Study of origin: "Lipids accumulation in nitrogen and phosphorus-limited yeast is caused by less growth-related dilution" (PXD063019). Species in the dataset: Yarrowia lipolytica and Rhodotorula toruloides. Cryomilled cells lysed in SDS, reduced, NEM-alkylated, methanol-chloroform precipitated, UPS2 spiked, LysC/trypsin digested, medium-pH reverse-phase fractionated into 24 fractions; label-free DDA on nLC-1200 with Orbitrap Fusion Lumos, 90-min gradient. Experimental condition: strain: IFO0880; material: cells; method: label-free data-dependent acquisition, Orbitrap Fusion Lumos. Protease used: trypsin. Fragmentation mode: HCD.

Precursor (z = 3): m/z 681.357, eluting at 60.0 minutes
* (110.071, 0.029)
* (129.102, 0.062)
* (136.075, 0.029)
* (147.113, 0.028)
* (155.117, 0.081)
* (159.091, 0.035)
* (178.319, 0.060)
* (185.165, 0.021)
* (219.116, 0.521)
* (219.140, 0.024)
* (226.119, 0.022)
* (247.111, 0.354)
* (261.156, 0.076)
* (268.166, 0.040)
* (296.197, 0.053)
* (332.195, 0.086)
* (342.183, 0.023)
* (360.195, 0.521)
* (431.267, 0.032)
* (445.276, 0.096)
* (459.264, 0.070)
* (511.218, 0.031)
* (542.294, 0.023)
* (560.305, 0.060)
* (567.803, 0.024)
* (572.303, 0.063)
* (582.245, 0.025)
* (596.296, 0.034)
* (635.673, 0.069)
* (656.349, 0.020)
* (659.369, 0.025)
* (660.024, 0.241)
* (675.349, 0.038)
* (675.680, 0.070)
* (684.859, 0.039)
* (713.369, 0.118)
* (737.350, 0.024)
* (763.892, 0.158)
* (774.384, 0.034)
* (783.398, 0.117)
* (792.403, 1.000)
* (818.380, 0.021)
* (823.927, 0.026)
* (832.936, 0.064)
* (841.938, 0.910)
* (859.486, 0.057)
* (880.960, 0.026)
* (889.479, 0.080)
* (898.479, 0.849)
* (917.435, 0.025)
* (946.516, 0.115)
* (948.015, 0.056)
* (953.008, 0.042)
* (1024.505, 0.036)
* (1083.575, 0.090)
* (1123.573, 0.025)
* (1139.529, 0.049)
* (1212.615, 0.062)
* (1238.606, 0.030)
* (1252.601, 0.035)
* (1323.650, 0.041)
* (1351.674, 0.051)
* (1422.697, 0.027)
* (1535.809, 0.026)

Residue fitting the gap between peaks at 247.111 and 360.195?
That is a gap of 113.084, so it matches leucine or isoleucine (L/I) (residue mass 113.084).

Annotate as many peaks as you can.
immonium H 110.071
y1-H2O 129.102
y1 147.113
a2 219.116
b2 247.111
y2 261.156
b3-CH4SO 296.197
y3 332.195
b3-H2O 342.183
b3 360.195
a4 431.267
y4 445.276
b4 459.264
y10^2+ 542.294
y5 560.305
y12^2+ 656.349
y6 659.369
precursor-CH4SO^3+ 660.024
precursor-H2O^3+ 675.349
precursor-NH3^3+ 675.680
y13^2+ 684.859
y14^2+ 713.369
y15^2+ 763.892
y16-H2O^2+ 783.398
y16^2+ 792.403
y17-H2O^2+ 832.936
y17^2+ 841.938
y8 859.486
y18-H2O^2+ 889.479
y18^2+ 898.479
y9 946.516
y19^2+ 948.015
y10 1083.575
y11 1212.615
b13-H2O 1252.601
y13-NH3 1351.674

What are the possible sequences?
M(+15.99)VLVGTGGVEHSSLVDLANK (prob. 99%)

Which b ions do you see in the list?
b2, b3 and b4.

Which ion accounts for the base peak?
m/z 792.403 = y16^2+; the last 16 residues (GTGGVEHSSLVDLANK), charge 2+.

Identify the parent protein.
mitochondrial processing peptidase (RHTO0S_09e08020g, A0A061B5F7, Rhodotorula toruloides), residues 212 to 231 (shared; other genes: 2).